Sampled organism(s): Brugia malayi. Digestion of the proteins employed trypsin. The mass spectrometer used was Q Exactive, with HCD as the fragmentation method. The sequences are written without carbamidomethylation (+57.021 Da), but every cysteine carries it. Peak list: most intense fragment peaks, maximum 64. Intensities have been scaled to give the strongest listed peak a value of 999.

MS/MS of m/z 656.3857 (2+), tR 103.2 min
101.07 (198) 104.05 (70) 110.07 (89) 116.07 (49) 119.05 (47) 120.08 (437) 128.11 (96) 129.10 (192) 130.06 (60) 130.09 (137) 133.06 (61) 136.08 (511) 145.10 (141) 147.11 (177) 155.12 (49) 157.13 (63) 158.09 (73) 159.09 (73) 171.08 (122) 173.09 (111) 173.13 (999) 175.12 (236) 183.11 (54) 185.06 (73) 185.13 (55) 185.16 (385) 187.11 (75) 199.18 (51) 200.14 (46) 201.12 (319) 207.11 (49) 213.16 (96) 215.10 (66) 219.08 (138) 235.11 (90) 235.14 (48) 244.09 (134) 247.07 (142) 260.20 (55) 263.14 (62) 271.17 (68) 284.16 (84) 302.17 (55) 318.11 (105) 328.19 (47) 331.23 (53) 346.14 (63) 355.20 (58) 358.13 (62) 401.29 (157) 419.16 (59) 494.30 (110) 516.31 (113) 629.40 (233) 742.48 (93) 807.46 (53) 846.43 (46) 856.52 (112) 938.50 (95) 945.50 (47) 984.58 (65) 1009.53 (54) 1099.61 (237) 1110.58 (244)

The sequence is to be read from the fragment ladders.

Given a precursor m/z of 656.3857 and a charge of 2+, the neutral mass equals 1310.757 Da.

y ladder as read from the C-terminus, with water plus a proton (19.018) as the base:
y1 175.12: +156.10 = R
y3 401.29: +226.17 = tentatively L/I + L/I
y4 516.31: +115.02 = D
y5 629.40: +113.09 = L/I
y6 742.48: +113.08 = L/I
y7 856.52: +114.04 = N
y8 984.58: +128.06 = Q
y9 1099.61: +115.03 = D
Interval from the last y ion to the full peptide (MH+): 212.15 = a gap, perhaps L/I + V

b series, read from the N-terminus, starting from a proton (1.007):
b2 213.16: +212.15 = a gap, perhaps L/I + V
b3 328.19: +115.03 = D

Together the steps give (212.15 Da)DQNLLD(226.17 Da)R, with each open stretch written as its mass. L = Leu or Ile.

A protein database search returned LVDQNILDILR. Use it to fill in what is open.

The gap of 212.15 is LV, calculated 212.152.
The gap of 226.17 is IL, calculated 226.168.
Its calculated mass is 1310.756 Da, and the precursor gives 1310.757.

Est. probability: 0.99
Labelled peaks:
175.12: y1
401.29: y3
516.31: y4
629.40: y5
742.48: y6
856.52: y7
984.58: y8
1099.61: y9
213.16: b2
328.19: b3
158.09: y1-17
271.17: y2-17
185.16: a2
358.13: int. DQN
101.07: Imm-Q
Likely interfering peptide: TVTAMDVVYALK, charge 2, m/z 655.85; its peaks: y1 147.11, b2 201.12, y2 260.20, b3 302.17, y3 331.23, y4 494.30, y7 807.46, y8 938.50, y9 1009.53, y10 1110.58